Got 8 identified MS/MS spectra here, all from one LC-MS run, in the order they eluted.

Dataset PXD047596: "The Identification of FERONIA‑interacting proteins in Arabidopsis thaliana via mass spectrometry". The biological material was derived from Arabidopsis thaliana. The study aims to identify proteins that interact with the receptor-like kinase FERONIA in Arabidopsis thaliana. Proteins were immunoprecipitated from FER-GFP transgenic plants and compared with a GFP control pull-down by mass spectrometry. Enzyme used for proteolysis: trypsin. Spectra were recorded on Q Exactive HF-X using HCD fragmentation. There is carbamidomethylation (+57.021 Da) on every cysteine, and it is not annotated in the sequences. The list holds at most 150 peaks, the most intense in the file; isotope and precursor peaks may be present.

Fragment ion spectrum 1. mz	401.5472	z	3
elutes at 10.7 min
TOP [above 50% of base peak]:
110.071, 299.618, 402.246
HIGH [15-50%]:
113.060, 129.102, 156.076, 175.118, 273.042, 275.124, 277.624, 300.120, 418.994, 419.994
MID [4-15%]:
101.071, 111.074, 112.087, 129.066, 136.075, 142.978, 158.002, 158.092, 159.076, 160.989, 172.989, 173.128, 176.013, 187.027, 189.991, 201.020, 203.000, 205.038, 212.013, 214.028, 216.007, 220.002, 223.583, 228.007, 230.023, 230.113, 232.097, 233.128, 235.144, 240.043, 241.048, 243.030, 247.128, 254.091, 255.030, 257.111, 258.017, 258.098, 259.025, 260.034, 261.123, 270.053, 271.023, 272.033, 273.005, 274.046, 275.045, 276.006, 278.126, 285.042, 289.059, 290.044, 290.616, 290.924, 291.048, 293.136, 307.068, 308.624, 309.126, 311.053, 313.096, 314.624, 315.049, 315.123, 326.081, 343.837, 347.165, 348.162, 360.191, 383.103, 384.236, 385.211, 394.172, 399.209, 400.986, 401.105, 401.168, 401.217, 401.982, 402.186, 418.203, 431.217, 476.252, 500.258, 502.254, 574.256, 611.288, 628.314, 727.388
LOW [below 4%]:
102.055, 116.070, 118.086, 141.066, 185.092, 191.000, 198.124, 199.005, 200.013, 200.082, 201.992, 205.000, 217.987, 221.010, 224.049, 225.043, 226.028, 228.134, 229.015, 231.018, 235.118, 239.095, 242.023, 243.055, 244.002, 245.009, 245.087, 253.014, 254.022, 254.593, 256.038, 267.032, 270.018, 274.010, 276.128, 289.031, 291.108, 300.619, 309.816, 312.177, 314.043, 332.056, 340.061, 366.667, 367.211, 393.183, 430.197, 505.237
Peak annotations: 175.118 [y1 +R] | 312.177 [y2 +H] | 399.209 [y3 +S] | 500.258 [y4 +T] | 628.314 [y5 +Q] | 727.388 [y6 +V] | 476.252 [b4] | 158.092 [y1-NH3] | 611.288 [y5-NH3] | 198.124 [b2-H2O] | 230.113 [b4-NH3 2+] | 360.191 [int(PYV)] | 101.071 [Q immonium] | 110.071 [H immonium] | 112.087 [R-NH3 immonium] | 136.075 [Y immonium] | 111.074 [H immonium 13C]
First choice: KSPYVQTSHR
Conf.: strong
Modifications: none

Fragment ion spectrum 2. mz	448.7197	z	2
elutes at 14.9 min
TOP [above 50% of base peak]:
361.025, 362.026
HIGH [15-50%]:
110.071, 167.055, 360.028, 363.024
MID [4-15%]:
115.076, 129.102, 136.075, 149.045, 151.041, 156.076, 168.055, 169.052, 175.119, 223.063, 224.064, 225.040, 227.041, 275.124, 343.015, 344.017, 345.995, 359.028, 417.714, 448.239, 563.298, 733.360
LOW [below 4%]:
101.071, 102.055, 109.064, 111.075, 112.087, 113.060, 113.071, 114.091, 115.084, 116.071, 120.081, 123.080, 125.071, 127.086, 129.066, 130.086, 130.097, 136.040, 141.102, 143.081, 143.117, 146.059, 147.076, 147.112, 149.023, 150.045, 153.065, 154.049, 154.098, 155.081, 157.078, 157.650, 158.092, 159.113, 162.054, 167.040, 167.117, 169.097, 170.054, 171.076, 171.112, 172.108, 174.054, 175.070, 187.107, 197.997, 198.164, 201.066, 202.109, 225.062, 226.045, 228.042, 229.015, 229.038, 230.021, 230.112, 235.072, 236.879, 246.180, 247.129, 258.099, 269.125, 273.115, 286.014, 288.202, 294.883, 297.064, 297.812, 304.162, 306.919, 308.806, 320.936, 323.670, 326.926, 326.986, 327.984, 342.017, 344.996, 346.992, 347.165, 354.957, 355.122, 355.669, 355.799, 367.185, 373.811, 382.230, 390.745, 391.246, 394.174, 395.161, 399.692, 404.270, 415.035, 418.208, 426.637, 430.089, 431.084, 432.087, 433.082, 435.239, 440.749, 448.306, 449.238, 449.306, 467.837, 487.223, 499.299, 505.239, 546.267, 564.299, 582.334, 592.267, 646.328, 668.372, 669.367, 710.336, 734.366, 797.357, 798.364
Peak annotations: 175.119 [y1 +R] | 288.202 [y2 +I] | 435.239 [y3 +M[Oxidation]] | 563.298 [y4 +Q] | 710.336 [y5 +M[Oxidation]] | 355.669 [y5 2+] | 797.357 [y6 +S] | 187.107 [b2 +VS] | 158.092 [y1-NH3] | 418.208 [y3-NH3] | 499.299 [y4-CH4SO] | 546.267 [y4-NH3] | 646.328 [y5-CH4SO] | 323.670 [y5-CH4SO 2+] | 733.360 [y6-CH4SO] | 169.097 [b2-H2O] | 159.113 [a2] | 101.071 [Q immonium] | 112.087 [R-NH3 immonium] | 564.299 [y4 13C] | 734.366 [y6-CH4SO 13C] | 798.364 [y6 13C]
First choice: VSM[Oxidation]QM[Oxidation]IR
Conf.: strong
Modifications: oxidation on M3 and oxidation on M5

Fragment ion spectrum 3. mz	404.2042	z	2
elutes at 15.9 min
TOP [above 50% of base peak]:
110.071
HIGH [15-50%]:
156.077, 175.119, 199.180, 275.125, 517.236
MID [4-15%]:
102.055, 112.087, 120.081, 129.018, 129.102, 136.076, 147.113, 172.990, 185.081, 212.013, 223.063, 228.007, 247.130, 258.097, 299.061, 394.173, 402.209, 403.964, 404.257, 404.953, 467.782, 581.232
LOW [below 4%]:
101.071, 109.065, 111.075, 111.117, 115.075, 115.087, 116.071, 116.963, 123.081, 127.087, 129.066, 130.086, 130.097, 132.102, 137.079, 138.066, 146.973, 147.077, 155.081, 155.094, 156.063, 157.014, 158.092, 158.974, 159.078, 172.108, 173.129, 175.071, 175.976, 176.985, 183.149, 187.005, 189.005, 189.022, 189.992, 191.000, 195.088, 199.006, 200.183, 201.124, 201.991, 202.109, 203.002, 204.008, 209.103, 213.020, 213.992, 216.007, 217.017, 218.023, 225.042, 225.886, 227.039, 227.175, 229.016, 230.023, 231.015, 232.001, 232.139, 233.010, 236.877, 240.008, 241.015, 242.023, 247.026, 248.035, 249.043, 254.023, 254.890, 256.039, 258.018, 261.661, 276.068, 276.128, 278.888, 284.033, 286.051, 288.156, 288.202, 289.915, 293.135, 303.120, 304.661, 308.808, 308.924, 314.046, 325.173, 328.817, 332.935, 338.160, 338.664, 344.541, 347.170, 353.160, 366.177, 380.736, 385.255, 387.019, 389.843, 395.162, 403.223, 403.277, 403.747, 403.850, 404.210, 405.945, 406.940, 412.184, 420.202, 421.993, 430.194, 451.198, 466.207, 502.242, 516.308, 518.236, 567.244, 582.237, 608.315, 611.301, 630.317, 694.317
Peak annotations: 175.119 [y1 +R] | 232.139 [y2 +G] | 466.207 [y4 +SM[Oxidation]] | 581.232 [y5 +D] | 694.317 [y6 +I] | 227.175 [b2 +LI] | 158.092 [y1-NH3] | 402.209 [y4-CH4SO] | 517.236 [y5-CH4SO] | 630.317 [y6-CH4SO] | 199.180 [a2] | 112.087 [R-NH3 immonium] | 200.183 [a2 13C] | 518.236 [y5-CH4SO 13C] | 582.237 [y5 13C]
First choice: LIDSM[Oxidation]GR
Conf.: strong
Modifications: oxidation on M5

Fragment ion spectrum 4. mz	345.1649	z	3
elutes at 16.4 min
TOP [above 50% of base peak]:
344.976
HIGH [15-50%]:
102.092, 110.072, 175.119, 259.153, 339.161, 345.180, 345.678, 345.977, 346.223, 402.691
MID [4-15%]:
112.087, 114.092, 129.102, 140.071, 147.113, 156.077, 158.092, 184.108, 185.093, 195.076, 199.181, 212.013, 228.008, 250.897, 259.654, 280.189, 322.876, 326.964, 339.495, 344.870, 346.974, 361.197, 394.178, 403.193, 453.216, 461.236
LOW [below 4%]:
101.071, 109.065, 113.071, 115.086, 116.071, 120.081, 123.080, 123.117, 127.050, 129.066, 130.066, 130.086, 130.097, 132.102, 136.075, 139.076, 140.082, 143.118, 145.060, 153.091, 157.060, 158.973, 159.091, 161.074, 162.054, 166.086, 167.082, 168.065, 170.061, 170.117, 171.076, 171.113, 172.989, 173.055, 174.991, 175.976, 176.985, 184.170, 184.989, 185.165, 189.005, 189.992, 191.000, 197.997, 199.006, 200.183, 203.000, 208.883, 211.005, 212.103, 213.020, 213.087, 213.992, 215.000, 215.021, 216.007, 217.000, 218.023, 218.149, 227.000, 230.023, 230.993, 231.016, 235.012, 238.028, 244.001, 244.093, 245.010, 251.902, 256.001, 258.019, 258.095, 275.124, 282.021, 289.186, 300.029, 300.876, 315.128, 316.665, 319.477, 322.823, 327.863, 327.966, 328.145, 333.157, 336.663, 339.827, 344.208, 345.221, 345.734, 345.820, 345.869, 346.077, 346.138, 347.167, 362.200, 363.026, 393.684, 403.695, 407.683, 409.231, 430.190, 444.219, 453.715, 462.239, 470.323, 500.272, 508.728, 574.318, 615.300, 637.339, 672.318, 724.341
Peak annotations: 175.119 [y1 +R] | 361.197 [y2 +W] | 259.153 [y3 2+ +R] | 316.665 [y4 2+ +D] | 402.691 [y6 2+ +DG] | 453.216 [y7 2+ +T] | 430.190 [b7 2+] | 158.092 [y1-NH3] | 500.272 [y3-NH3] | 615.300 [y4-NH3] | 672.318 [y5-NH3] | 336.663 [y5-NH3 2+] | 393.684 [y6-H2O 2+] | 394.178 [y6-NH3 2+] | 212.103 [b2-H2O] | 213.087 [b2-NH3] | 328.145 [b6-H2O 2+] | 101.071 [a1] | 339.161 [parent-H2O 3+] | 112.087 [R-NH3 immonium] | 159.091 [W immonium] | 259.654 [y3 2+ 13C] | 339.495 [parent-H2O 3+ 13C] | 339.827 [parent-H2O 3+ 13C2] | 362.200 [y2 13C] | 403.193 [y6 2+ 13C] | 403.695 [y6 2+ 13C2] | 453.715 [y7 2+ 13C]
First choice: QTDGDRWR
Conf.: very strong
Modifications: none

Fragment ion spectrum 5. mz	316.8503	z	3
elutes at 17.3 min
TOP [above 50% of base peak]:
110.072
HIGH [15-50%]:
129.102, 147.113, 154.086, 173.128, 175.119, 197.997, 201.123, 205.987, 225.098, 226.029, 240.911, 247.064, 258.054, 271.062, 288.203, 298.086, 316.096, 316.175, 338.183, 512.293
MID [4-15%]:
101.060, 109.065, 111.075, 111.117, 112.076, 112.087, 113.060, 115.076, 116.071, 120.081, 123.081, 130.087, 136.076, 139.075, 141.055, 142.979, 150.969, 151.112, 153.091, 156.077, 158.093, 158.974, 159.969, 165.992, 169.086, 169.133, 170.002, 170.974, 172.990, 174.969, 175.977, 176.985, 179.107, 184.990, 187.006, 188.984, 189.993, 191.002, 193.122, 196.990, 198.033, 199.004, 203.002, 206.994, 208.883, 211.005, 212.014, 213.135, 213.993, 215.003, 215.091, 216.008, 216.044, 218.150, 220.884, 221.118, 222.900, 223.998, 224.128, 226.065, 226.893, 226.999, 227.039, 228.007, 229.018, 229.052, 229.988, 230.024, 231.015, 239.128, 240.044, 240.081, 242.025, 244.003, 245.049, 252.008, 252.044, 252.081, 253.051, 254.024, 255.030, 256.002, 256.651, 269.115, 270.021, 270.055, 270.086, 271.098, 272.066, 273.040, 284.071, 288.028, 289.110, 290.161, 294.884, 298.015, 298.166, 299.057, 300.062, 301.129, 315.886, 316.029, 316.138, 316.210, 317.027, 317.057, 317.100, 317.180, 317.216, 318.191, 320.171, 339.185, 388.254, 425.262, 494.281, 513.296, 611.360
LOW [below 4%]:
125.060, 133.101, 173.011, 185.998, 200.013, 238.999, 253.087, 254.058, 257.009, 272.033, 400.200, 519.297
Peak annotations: 175.119 [y1 +R] | 288.203 [y2 +L] | 425.262 [y3 +H] | 213.135 [y3 2+] | 512.293 [y4 +S] | 256.651 [y4 2+] | 611.360 [y5 +V] | 225.098 [b2 +HS] | 338.183 [b3 +L] | 158.093 [y1-NH3] | 494.281 [y4-H2O] | 320.171 [b3-H2O] | 110.072 [H immonium] | 112.087 [R-NH3 immonium] | 111.075 [H immonium 13C] | 339.185 [b3 13C] | 513.296 [y4 13C]
First choice: HSLVSHLR
Conf.: very strong
Modifications: none

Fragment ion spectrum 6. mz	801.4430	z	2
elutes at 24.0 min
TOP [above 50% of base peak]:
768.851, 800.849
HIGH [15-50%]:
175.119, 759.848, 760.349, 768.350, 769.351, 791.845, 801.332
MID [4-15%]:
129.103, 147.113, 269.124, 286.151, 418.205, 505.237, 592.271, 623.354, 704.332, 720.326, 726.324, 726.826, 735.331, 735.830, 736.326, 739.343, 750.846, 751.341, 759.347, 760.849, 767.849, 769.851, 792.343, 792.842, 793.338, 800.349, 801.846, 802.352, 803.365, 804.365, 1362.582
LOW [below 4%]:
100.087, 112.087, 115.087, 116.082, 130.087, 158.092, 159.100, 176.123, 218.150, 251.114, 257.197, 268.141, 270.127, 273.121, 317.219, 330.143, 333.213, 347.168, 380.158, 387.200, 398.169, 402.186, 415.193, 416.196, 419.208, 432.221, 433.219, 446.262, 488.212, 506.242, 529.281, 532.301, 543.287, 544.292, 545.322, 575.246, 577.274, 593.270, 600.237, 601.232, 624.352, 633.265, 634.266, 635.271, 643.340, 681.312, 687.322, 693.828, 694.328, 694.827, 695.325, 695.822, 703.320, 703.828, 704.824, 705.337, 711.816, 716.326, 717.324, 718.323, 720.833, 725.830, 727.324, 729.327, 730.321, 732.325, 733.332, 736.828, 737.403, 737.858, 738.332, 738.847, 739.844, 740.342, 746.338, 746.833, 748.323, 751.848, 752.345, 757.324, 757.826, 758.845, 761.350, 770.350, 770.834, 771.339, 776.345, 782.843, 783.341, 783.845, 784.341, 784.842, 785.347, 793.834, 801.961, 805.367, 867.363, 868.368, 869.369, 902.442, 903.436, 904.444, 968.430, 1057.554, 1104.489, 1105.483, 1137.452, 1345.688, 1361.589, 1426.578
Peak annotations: 147.113 [y1 +K] | 218.150 [y2 +A] | 317.219 [y3 +V] | 446.262 [y4 +E] | 1345.688 [y13] | 257.197 [b2 +KK] | 1057.554 [b10] | 529.281 [b10 2+] | 643.340 [b12 2+ +VE] | 129.103 [y1-H2O] | 130.087 [y1-NH3]
First choice: KKAEAETEAVVEVAK
Conf.: strong
Modifications: none

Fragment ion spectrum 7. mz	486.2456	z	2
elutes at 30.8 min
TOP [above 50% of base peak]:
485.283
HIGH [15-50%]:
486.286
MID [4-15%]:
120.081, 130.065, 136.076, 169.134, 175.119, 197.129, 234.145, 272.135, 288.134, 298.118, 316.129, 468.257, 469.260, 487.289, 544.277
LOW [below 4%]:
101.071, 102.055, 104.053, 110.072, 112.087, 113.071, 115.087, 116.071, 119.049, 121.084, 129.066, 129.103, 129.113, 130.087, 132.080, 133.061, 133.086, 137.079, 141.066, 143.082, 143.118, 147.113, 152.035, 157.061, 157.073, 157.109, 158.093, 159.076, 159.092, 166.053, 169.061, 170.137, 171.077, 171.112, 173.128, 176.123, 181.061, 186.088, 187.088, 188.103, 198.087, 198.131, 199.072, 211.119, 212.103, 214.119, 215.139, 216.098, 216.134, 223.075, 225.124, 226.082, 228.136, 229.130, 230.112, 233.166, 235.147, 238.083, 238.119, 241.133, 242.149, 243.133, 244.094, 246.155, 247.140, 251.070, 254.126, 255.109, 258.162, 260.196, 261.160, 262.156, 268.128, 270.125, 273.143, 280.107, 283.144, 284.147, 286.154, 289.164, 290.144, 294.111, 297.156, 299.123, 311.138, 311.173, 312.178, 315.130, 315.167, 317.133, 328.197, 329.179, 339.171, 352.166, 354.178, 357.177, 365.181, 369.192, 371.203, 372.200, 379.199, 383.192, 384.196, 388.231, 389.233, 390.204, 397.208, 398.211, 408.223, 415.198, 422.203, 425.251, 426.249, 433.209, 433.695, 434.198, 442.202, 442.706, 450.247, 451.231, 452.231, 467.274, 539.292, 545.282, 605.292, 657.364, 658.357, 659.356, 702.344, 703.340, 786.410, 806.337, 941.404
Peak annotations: 147.113 [y1 +K] | 234.145 [y2 +S] | 397.208 [y3 +Y] | 544.277 [y4 +F] | 657.364 [y5 +I] | 786.410 [y6 +E] | 186.088 [b2 +AN] | 315.130 [b3 +E] | 129.103 [y1-H2O] | 130.087 [y1-NH3] | 216.134 [y2-H2O] | 379.199 [y3-H2O] | 169.061 [b2-NH3] | 158.093 [a2] | 102.055 [E immonium] | 120.081 [F immonium] | 136.076 [Y immonium] | 121.084 [F immonium 13C] | 137.079 [Y immonium 13C] | 235.147 [y2 13C] | 398.211 [y3 13C] | 545.282 [y4 13C]
First choice: ANEIFYSK
Conf.: very strong
Modifications: none

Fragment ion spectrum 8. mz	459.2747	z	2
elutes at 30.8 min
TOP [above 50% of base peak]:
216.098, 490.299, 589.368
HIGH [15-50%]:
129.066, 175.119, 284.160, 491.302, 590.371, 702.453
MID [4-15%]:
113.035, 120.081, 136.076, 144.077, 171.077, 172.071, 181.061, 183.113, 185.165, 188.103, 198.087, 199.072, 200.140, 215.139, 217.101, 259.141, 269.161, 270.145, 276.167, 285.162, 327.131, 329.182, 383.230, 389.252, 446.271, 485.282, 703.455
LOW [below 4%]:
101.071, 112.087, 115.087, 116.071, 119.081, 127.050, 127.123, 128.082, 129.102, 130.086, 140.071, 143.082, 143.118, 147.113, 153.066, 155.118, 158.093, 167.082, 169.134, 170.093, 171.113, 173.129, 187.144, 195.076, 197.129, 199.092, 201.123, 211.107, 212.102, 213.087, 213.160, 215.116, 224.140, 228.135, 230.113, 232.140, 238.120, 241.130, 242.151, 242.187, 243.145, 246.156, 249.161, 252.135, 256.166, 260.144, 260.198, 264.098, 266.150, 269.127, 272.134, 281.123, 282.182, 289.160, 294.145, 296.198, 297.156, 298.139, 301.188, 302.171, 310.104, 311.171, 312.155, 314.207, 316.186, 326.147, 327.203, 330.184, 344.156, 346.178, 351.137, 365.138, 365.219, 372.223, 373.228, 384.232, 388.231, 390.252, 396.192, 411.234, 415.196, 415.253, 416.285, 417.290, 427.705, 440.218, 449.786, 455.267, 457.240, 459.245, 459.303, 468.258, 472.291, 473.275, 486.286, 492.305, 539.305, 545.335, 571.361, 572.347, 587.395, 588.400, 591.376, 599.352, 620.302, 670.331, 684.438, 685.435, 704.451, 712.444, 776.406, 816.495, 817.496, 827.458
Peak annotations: 175.119 [y1 +R] | 276.167 [y2 +T] | 389.252 [y3 +I] | 490.299 [y4 +T] | 589.368 [y5 +V] | 702.453 [y6 +I] | 816.495 [y7 +N] | 216.098 [b2 +TN] | 329.182 [b3 +I] | 158.093 [y1-NH3] | 259.141 [y2-NH3] | 372.223 [y3-NH3] | 472.291 [y4-H2O] | 473.275 [y4-NH3] | 571.361 [y5-H2O] | 572.347 [y5-NH3] | 684.438 [y6-H2O] | 198.087 [b2-H2O] | 199.072 [b2-NH3] | 311.171 [b3-H2O] | 312.155 [b3-NH3] | 188.103 [a2] | 301.188 [a3] | 173.129 [int(VT-CO)] | 183.113 [int(VT-H2O)] | 185.165 [int(IV-CO)] | 187.144 [int(TI-CO)] | 197.129 [int(TI-H2O)] | 200.140 [int(NI-CO)] | 201.123 [int(VT)] | 213.160 [int(IV)] | 215.139 [int(TI)] | 228.135 [int(NI)] | 296.198 [int(IVT-H2O)] | 314.207 [int(IVT)] | 316.186 [int(TIT)] | 327.203 [int(NIV)] | 415.253 [int(VTIT)] | 112.087 [R-NH3 immonium] | 199.092 [b2-H2O 13C] | 217.101 [b2 13C] | 260.144 [y2-NH3 13C] | 330.184 [b3 13C] | 373.228 [y3-NH3 13C] | 390.252 [y3 13C] | 491.302 [y4 13C] | 492.305 [y4 13C2] | 590.371 [y5 13C] | 591.376 [y5 13C2] | 703.455 [y6 13C] | 817.496 [y7 13C]
First choice: TNIVTITR
Conf.: very strong
Modifications: none